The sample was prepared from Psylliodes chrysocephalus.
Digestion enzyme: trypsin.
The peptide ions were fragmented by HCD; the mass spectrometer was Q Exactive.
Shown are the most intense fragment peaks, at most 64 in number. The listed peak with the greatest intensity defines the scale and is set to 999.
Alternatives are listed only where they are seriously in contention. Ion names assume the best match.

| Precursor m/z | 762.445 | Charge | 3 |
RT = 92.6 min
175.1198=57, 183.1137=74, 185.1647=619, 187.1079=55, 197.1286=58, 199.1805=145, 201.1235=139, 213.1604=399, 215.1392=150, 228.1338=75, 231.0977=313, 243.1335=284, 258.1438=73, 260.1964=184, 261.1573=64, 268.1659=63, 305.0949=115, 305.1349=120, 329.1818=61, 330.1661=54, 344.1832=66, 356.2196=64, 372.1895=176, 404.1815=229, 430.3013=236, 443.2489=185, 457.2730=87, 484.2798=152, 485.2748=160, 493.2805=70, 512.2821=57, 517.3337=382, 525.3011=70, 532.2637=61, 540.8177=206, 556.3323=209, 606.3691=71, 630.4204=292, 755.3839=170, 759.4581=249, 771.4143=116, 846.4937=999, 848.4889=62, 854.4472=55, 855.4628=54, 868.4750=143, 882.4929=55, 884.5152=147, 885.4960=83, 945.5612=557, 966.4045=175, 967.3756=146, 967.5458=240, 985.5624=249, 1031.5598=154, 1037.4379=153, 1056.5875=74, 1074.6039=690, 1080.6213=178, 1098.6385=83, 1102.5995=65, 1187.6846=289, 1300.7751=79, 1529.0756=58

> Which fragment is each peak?
y2 at 260.1964; y4 at 430.3013; y5 at 517.3337; y6 at 630.4204; y7 at 759.4581; y8 at 846.4937; y9 at 945.5612; y10 at 1074.6039; y11 at 1187.6846; y12 at 1300.7751; b2 at 213.1604; b4 at 443.2489; b5 at 556.3323; b7 at 771.4143; b8 at 884.5152; b9 at 985.5624; b10 at 1098.6385; y10-H2O at 1056.5875; b9-H2O at 967.5458; b10-H2O at 1080.6213; a2 at 185.1647; int(VT-H2O) at 183.1137; int(VS) at 187.1079; int(LT-H2O) at 197.1286; int(VT) at 201.1235; int(LT) at 215.1392; int(TE) at 231.0977; int(EI) at 243.1335; int(LSG) at 258.1438; int(ISQ) at 329.1818; int(VTE) at 330.1661; int(TEI) at 344.1832; int(LIE) at 356.2196

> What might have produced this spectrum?
* LVTEISQLTLIEVSELSGLLK: high, 99%